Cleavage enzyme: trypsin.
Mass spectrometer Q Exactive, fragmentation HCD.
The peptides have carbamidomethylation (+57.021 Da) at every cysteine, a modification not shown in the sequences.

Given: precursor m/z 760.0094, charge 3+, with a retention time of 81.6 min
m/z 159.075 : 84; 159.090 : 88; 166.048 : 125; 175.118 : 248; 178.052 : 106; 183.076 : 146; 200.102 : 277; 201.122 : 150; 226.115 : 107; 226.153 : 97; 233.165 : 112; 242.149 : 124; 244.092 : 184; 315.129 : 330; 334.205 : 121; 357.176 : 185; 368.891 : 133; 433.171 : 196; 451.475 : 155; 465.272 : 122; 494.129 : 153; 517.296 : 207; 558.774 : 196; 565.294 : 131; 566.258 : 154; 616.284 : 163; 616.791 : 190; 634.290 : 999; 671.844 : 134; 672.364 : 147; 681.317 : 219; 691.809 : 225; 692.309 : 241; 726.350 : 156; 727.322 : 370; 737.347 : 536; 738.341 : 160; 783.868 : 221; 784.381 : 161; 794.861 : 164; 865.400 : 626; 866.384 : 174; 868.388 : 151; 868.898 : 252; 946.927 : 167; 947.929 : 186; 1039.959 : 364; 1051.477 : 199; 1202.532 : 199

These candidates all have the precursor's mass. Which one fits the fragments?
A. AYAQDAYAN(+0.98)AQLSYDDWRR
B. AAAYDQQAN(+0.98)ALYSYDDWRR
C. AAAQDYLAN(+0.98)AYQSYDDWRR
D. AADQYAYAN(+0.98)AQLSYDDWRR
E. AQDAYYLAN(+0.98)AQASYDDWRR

E, AQDAYYLAN(+0.98)AQASYDDWRR. Per candidate, the matched b and y ions number 3 for A, 2 for B, 2 for C, 4 for D and 11 for E.

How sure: probable
Peak labels:
int AS 159.075
imm. W 159.090
y1 175.118
b2-NH3 183.076
b2 200.102
int QD 244.092
b3 315.129
y3 517.296
y10(2+) 634.290
y11(2+) 691.809
y11(2+) isotope 692.309
y12(2+) 727.322
y13(2+) 783.868
y14(2+) 865.400
y15(2+) 946.927
y17(2+) 1039.959